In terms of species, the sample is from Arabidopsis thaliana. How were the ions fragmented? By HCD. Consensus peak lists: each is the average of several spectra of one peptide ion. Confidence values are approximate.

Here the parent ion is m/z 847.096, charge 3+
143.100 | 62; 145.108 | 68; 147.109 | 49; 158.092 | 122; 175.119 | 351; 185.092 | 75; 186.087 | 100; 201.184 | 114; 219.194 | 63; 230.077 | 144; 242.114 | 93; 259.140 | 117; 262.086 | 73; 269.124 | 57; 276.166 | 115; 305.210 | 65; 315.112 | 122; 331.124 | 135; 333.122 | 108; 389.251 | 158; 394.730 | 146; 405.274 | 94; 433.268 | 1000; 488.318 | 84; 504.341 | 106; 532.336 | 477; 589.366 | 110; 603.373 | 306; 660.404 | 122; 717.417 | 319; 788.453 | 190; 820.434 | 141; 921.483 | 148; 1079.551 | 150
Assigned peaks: 158.09 y1-NH3; 175.12 y1; 186.09 internal AN; 230.08 internal ND; 259.14 y2-NH3; 262.09 internal TC[Carbamidomethyl]; 276.17 y2; 305.21 intact tag; 315.11 internal TC[Carbamidomethyl]A-H2O; 331.12 internal TND; 333.12 internal TC[Carbamidomethyl]A; 389.25 y3; 405.27 a1; 433.27 b1; 488.32 y4; 504.34 a2; 532.34 b2; 589.37 y5; 603.37 b3; 660.40 y6; 717.42 b4; 788.45 b5; 820.43 y7; 921.48 y8; 1079.55 y10
Putative peptide: [iTRAQ8plex]-QVANATNDVAGDGTTC[Carbamidomethyl]ATVLTR
Match confidence: high, 99%
Theoretical neutral mass: 2538.2651 Da
Bonds covered: 14 of 21
Residues whose order the peaks leave open: T6-D12, G13-T14